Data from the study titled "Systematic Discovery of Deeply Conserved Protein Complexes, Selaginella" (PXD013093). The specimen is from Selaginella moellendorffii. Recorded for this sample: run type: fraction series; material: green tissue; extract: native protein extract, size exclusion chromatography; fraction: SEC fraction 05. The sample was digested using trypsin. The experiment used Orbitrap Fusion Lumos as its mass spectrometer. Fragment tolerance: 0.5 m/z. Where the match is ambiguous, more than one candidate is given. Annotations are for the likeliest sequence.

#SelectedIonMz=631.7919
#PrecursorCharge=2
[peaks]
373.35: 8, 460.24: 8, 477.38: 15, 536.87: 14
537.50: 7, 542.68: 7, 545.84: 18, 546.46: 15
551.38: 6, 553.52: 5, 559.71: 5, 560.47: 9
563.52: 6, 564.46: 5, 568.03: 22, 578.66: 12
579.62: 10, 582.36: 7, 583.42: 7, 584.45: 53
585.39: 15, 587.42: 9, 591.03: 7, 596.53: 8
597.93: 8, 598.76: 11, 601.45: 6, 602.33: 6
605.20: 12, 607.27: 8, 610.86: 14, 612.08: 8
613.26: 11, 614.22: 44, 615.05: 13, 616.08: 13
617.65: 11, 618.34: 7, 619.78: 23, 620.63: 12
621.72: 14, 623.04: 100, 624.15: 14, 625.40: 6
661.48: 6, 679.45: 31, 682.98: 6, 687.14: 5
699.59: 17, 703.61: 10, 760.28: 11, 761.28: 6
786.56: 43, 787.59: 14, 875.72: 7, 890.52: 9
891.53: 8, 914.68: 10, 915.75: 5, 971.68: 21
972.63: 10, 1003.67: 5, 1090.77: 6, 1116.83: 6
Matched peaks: y3 at 373.35, b5-17 at 460.24, b5 at 477.38, b6-18 at 546.46, y10(2+) at 568.03, y5 at 584.45, y5 13C at 585.39, y11(2+) at 596.53, parent-18(2+) at 623.04, b7-18 at 661.48, b7 at 679.45, y6 at 699.59, y7 at 786.56, y7 13C at 787.59, b9 at 890.52, y8 at 914.68, y8 13C at 915.75, y9 at 971.68, y9 13C at 972.63
Sequences that fit:
1) AGYGQSDPNPTR (0.99)
Mods: none | Molecular formula: C52H79N17O20 | Theoretical neutral mass: 1261.5687 Da | Error: +0.4 ppm | Bonds covered: 8 of 11 | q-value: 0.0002 | Precursor neutral mass: 1261.569 Da | Order taken from the database: P8-N9, P10-R12